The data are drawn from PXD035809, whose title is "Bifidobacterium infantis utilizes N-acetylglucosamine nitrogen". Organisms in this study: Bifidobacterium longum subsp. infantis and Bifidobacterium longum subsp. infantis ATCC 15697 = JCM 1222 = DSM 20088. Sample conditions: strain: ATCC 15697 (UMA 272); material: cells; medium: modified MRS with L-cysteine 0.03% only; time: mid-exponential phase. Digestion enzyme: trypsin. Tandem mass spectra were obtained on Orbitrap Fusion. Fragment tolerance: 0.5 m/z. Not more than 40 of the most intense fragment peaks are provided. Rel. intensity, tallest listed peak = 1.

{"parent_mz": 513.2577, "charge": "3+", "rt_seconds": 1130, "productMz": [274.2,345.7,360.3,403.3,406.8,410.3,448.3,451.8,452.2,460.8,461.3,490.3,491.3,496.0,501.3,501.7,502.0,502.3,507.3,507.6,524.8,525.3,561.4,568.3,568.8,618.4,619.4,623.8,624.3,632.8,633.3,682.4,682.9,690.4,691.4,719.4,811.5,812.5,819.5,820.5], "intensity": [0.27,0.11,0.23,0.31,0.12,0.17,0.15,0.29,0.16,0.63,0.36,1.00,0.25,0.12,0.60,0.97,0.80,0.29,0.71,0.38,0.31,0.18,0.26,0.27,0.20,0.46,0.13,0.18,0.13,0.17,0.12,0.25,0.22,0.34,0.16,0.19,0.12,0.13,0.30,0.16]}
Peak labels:
490.3  y4
507.3  prec-H2O 3+
460.8  b7 2+
618.4  y5
690.4  b5
524.8  b8 2+
403.3  y3
819.5  b6
451.8  b7-H2O 2+
274.2  y2
568.3  b9 2+
561.4  b4
491.3  y4 isotope
682.4  b11 2+ or y11-H2O 2+
360.3  y6 2+
719.4  y6
623.8  b10-H2O 2+
632.8  b10 2+
410.3  b6 2+
820.5  b6 isotope
448.3  b3
619.4  y5 isotope
345.7  b5 2+
Proposed peptide: RQYLEETQSEVR (near certain)
Precursor mass error: -1.3 ppm | Cleavages seen: 8 of 11 | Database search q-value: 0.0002 | Measured neutral mass: 1536.751 Da